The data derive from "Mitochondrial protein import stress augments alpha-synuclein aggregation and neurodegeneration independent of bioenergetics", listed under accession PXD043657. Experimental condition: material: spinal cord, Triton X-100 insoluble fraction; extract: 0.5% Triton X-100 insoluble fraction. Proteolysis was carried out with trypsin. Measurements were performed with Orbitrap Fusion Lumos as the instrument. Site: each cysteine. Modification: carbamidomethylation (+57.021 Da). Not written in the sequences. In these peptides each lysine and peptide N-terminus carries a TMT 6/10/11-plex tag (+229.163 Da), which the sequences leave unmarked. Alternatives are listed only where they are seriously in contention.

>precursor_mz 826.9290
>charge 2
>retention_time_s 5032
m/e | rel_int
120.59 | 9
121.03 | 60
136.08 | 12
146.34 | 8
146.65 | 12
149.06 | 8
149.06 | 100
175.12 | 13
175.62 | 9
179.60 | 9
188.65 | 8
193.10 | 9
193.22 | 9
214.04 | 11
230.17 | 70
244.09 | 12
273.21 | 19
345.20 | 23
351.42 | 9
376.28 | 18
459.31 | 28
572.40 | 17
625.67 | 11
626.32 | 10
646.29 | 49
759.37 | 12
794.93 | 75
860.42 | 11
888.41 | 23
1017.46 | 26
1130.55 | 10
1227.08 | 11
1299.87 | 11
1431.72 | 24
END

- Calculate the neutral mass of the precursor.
  Computed: 1651.843 Da. Method: (m/z − 1.00728) × 2.

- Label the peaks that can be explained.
  376.28 y1 | 626.32 y8^2+ | 345.20 b1 | 646.29 b4 | 759.37 b5 | 888.41 b6 | 1017.46 b7 | 1130.55 b8 | 459.31 y2-CH4SO | 572.40 y3-CH4SO | 860.42 a6 | 794.93 precursor-CH4SO^2+ | 230.17 intact tag

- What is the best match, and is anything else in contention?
  DGEDLEELM(ox)K (confident)

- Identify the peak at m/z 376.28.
  The ion observed at m/z 376.28 is y1. It represents the last residue (K), charge 1+.

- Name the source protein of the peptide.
  Plastin-1 (Pls1, Q3V0K9), residues 256 to 265.

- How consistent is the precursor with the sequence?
  The calculated m/z equals 826.9263; accordingly, the error equals +3.3 ppm.